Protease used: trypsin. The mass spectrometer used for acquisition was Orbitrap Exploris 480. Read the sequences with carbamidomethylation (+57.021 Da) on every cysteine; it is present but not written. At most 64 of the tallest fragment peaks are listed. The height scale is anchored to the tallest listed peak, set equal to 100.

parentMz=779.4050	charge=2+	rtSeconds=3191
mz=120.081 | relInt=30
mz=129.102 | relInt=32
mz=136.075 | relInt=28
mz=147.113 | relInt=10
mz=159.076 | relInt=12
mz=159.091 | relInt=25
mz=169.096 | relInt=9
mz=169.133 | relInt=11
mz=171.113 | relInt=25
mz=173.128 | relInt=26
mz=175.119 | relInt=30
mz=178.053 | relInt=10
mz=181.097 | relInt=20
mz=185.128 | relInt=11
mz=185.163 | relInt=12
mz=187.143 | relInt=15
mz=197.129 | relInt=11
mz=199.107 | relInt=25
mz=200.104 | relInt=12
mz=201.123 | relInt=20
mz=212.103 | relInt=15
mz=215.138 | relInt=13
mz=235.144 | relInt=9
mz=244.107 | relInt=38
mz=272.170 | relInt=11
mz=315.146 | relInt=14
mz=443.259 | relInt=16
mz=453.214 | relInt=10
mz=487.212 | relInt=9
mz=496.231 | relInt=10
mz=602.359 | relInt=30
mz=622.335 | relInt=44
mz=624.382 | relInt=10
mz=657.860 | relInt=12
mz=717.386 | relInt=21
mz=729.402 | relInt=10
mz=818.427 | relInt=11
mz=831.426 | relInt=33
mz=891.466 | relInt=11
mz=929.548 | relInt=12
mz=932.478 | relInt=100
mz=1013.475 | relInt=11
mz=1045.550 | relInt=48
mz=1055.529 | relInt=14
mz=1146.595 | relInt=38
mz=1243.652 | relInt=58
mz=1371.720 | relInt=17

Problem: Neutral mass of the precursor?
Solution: The expression (m/z − 1.00728) × 2 evaluates to 1556.795 Da.

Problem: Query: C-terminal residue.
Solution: That is arginine (R).

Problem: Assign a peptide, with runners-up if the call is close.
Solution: WGAPTITNDGVTVAR
Estimated confidence: 99%
Alternative assignments: n/a

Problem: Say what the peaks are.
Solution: y1 175.119, y6 602.359, y7 717.386, y8 831.426, y9 932.478, y10 1045.550, y11 1146.595, y12 1243.652, y12^2 622.335, y13^2 657.860, y14 1371.720, b2 244.107, b3 315.146, b10 1013.475, int(AP) 169.096, int(VA) 171.113, int(VT-CO) 173.128, int(PT-H2O) 181.097, int(TI-CO) 187.143, int(TI-H2O) 197.129, int(PT) 199.107, int(VT) 201.123, int(TI) 215.138, immonium W 159.091